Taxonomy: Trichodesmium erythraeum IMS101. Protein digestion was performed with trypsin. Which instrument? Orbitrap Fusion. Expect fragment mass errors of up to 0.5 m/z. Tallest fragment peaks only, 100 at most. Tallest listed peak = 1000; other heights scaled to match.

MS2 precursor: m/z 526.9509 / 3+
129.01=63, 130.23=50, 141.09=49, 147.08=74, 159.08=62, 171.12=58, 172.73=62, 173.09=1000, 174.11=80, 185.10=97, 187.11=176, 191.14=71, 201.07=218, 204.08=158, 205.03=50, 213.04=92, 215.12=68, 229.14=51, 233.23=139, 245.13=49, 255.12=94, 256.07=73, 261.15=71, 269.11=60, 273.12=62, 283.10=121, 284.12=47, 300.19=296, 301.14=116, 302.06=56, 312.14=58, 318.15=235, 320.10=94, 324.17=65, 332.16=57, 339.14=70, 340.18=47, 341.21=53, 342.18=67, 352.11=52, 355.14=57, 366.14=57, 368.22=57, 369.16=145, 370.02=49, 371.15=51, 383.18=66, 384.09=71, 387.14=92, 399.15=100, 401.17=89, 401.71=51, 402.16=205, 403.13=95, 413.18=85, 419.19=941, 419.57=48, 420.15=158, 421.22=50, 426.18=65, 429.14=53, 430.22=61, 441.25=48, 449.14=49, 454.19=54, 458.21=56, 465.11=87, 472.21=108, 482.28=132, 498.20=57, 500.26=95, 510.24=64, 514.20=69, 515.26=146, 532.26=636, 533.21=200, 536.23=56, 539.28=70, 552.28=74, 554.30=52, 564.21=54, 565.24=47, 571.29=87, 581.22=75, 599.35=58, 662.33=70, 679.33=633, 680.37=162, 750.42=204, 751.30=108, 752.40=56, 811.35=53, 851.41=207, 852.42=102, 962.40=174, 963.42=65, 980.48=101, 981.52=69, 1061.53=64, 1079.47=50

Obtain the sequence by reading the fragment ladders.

The precursor, m/z 526.9509 with charge state 3+, has neutral mass 1577.831 Da.

y ions: C-terminus first, starting mass water plus a proton (19.018):
y1 147.08: +128.06 = K/Q
y2 204.08: +57.00 = G
y3 318.15: +114.07 = N
y4 419.19: +101.04 = T
y5 532.26: +113.07 = L/I
y6 679.33: +147.07 = F
y7 750.42: +71.09 = A
y8 851.41: +100.99 = T
y9 980.48: +129.07 = E
y10 1079.47: +98.99 = V
Last y ion to whole peptide (MH+): 499.37 = an open gap

Reading the b ions from the N-terminus, with a proton (1.007) as the start:
b2 201.07: +200.06 = a gap, perhaps A + E, or L/I + S, or T + V
b 387.14: +186.07 = a gap, perhaps W, or A + D, or E + G, or S + V
b 500.26: +113.12 = L/I
b 599.35: +99.09 = V

Sequence with mass gaps: <gap 200.06><gap 186.07>LVETAFLTNG(K/Q). Read L as L or I.

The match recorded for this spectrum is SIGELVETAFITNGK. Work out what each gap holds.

Gap 200.06 -> SI (200.116)
Gap 186.07 -> GE (186.064)
The peptide's calculated mass is 1577.830 Da.

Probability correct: 0.99
Labelled peaks: 129.01 -> y1-H2O | 147.08 -> y1 | 173.09 -> a2 | 187.11 -> y2-NH3 | 201.07 -> b2 | 204.08 -> y2 | 300.19 -> y3-H2O or b6 2+ | 318.15 -> y3 | 369.16 -> b4-H2O | 370.02 -> b4-H2O iso1 | 387.14 -> b4 | 401.17 -> y4-H2O | 402.16 -> y4-NH3 | 419.19 -> y4 | 426.18 -> y8 2+ | 472.21 -> a5 | 500.26 -> b5 | 515.26 -> y5-NH3 or b10-H2O 2+ | 532.26 -> y5 | 533.21 -> y5 iso1 | 571.29 -> a6 | 599.35 -> b6 | 662.33 -> y6-NH3 | 679.33 -> y6 | 680.37 -> y6 iso1 | 750.42 -> y7 | 751.30 -> y7 iso1 | 811.35 -> b8-H2O | 851.41 -> y8 | 852.42 -> y8 iso1 | 962.40 -> y9-H2O | 980.48 -> y9 | 981.52 -> y9 iso1 | 1079.47 -> y10